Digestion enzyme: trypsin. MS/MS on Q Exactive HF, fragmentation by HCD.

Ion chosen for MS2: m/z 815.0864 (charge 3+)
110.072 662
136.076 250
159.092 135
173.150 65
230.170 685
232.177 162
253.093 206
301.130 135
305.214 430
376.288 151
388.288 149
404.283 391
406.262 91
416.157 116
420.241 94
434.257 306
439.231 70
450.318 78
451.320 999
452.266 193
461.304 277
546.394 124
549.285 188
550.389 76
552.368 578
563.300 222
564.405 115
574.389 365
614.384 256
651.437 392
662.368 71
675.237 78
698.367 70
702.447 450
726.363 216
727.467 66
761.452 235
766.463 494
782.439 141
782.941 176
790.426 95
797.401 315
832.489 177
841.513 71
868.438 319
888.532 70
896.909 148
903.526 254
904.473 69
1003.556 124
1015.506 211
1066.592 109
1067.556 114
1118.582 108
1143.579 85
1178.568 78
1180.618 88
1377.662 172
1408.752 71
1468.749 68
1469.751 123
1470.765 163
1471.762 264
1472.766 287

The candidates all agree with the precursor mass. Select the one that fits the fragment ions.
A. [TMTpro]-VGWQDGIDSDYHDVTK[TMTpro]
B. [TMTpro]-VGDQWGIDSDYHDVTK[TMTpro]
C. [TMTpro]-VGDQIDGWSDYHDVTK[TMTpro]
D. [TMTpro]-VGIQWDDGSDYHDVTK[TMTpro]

D
Matched b and y ions: 11 for A, 11 for B, 11 for C and 16 for D.

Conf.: near certain, 99%
Annotation: immonium H 110.072, immonium Y 136.076, immonium W 159.092, internal HD 253.093, internal YH 301.130, tag ion 305.214, a1 376.288, b1 404.283, internal DYH 416.157, y1 451.320, y5++ 452.266, b2 461.304, a3 546.394, y2 552.368, b3 574.389, y3 651.437, b4 702.447, y4 766.463, b5 888.532, b13++ 896.909, y5 903.526, b6 1003.556, y6 1066.592, b7 1118.582, b10 1377.662
Likely interfering peptide: [TMTpro]-EEYAAFYK[TMTpro]/2 at m/z 814.94, with b2 563.300, y2 614.384, b3 726.363, y3 761.452, b4 797.401, y4 832.489, b5 868.438, b6 1015.506, b7 1178.568